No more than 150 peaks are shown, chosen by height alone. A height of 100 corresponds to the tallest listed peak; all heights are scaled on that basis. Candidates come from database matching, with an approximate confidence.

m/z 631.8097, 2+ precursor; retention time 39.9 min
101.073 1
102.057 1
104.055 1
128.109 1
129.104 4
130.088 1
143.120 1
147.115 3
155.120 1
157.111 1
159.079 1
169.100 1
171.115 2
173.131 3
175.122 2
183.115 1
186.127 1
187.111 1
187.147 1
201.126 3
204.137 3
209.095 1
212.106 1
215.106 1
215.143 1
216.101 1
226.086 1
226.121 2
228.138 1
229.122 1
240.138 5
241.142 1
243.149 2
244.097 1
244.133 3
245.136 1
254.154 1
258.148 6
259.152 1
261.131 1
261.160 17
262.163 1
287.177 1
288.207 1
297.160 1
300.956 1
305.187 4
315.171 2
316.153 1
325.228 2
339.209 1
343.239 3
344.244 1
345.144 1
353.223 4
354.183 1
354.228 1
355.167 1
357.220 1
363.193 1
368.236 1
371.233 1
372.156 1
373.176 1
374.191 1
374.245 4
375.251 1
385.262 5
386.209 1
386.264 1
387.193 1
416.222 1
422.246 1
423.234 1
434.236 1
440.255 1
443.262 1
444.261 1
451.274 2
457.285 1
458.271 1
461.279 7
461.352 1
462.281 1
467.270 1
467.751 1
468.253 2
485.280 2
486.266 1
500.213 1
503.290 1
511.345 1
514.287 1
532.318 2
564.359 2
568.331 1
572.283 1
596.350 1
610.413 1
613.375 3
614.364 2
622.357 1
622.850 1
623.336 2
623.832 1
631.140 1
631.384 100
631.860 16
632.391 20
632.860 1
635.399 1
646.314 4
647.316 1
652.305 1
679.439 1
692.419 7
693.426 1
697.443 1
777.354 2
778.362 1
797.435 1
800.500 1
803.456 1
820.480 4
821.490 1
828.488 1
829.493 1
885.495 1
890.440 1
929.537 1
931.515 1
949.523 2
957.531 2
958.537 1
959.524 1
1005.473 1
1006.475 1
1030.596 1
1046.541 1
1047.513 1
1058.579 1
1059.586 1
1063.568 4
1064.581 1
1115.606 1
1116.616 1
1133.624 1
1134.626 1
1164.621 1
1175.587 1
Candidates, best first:
1. GTVDIMPGESEK, 0.99
Modified residues: none | Molecular formula: C52H87N13O21S | Monoisotopic mass: 1261.5860 Da | Precursor error: +14.9 ppm | Intensity explained: 11% | Backbone bonds with an ion: 7 of 11 | Source protein: Histidine--tRNA ligase (hisS, A0A1D2L7L8) | Protein's organism: Brochothrix thermosphacta | Precursor neutral mass: 1261.605 Da
Interpreted peaks: E immonium at 102.06, M immonium at 104.06, y1-H2O at 129.10, y1-NH3 at 130.09, y1 at 147.12, b2 at 159.08, b3-H2O at 240.14, b3-H2O M+1 at 241.14, b3 at 258.15, b3 M+1 at 259.15, b4-H2O at 355.17, y3 at 363.19, b4 at 373.18, b5-H2O at 468.25, b5 at 486.27, y6 at 646.31, y6 M+1 at 647.32, y7 at 777.35, y7 M+1 at 778.36, y8 at 890.44, y9 at 1005.47, y9 M+1 at 1006.48
Apparently also in the isolation window: RIGALVSMETGK, charge 2, m/z 631.36; its peaks: y2 at 204.14, y3 at 305.19, b5 at 511.35, b6 at 610.41, y6 at 652.31, b7 at 697.44, b8 at 828.49, b9 at 957.53, b10 at 1058.58, b11 at 1115.61

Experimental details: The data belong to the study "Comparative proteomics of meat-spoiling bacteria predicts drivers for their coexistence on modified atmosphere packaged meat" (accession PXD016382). Sample details: material: bacterial cells; medium: meat simulation medium; time: exponential growth phase. Enzyme used for proteolysis: trypsin. Setup: Q Exactive HF-X, HCD.